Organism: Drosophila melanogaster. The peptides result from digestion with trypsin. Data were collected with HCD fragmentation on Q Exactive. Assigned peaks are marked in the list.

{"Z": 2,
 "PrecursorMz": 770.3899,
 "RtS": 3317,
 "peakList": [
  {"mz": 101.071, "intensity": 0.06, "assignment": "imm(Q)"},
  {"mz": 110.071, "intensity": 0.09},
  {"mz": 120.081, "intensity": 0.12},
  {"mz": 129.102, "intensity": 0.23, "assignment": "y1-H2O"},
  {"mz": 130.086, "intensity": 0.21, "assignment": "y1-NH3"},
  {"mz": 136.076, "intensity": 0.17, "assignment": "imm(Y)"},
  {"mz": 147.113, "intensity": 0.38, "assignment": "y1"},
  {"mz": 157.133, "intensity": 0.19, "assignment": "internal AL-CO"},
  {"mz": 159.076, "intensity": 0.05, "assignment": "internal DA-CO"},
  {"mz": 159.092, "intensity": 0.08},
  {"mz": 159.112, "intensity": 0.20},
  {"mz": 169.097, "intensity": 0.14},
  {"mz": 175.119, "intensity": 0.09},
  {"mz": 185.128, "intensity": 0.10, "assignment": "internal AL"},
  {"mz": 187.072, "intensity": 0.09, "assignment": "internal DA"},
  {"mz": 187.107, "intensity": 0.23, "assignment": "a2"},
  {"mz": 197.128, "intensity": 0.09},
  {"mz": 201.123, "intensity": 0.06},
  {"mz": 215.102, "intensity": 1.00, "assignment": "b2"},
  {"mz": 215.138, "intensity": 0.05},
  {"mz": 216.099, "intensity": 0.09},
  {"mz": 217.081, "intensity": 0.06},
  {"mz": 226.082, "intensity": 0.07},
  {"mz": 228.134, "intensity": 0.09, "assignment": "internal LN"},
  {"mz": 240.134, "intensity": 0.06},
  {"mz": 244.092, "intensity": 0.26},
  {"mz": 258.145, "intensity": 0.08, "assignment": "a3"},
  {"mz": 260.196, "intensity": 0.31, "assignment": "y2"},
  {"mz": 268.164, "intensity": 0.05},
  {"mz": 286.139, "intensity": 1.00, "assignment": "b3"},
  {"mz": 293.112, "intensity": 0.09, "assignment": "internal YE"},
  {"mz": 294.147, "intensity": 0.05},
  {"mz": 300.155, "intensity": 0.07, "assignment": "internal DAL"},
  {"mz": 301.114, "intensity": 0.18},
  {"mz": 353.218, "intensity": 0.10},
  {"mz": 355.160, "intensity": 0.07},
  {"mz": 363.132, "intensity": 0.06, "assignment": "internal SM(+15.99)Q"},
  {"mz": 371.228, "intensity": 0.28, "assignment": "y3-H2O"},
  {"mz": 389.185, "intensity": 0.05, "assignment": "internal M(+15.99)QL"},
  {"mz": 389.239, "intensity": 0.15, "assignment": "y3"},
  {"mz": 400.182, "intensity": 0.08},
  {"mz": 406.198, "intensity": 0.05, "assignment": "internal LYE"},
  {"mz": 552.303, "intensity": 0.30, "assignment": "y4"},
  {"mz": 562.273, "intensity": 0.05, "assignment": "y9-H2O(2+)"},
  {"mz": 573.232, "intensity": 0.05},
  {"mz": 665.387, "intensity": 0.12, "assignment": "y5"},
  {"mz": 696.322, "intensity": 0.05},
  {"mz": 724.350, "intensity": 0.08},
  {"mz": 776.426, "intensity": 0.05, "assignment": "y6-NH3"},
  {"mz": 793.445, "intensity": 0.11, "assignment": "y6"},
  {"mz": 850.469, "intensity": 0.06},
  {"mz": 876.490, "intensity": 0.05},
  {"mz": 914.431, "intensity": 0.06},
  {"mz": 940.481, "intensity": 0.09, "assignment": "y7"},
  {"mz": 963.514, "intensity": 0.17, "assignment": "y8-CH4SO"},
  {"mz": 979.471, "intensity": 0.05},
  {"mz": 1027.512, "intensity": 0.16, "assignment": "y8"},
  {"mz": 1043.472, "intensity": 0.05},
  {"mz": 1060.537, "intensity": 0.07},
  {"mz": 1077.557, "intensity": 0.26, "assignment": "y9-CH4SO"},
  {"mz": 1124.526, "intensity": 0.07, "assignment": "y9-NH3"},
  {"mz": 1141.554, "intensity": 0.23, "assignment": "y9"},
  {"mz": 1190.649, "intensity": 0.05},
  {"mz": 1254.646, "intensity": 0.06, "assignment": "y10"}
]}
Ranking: {"VDALNSM(+15.99)QLYEIK": "99%"}
Modifications: oxidation on M7; Calculated monoisotopic mass: 1538.7650 Da; Precursor mass error: +0.1 ppm; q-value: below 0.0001; Measured neutral mass: 1538.765 Da; Stretches of unproven order: V1-D2